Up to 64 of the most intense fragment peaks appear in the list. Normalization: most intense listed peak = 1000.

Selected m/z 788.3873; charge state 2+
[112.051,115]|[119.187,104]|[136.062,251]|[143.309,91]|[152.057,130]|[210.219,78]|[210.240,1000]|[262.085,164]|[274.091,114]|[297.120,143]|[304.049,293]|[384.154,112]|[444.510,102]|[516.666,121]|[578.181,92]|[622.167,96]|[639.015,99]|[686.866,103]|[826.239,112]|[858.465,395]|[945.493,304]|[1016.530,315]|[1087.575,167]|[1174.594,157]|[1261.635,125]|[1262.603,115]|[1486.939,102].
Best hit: EGQSSAASPSSAIVER
Estimated confidence: high
Mods: none; Calculated monoisotopic mass: 1574.7536 Da; Intensity explained: 34%; Cleavages seen: 6 of 15; Order not fixed by the main ion series: E1-Q3, P9-R16
Peak identities: y8 at 858.465 | y9 +S at 945.493 | y10 +A at 1016.530 | y11 +A at 1087.575 | y12 +S at 1174.594 | y13 +S at 1261.635 | b3-H2O at 297.120 | b4-H2O at 384.154

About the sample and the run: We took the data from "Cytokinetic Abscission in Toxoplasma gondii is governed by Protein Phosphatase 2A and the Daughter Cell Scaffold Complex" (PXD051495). The sample analysed here came from Toxoplasma gondii. The study characterizes a predicted protein phosphatase 2A complex (PP2A-2) and Daughter Cell Scaffold proteins needed for cytokinetic abscission in Toxoplasma gondii tachyzoites. Co-immunoprecipitation of epitope-tagged PP2A-A2 (myc) and PP2A-C2 (Ty) from conditional knockdown strains, with the parental DiCre strain as control, was analysed by mass spectrometry to find interacting partners, in one biological replicate; the soluble input fraction was also analysed. Digestion protease: trypsin. Instrument = Q Exactive HF.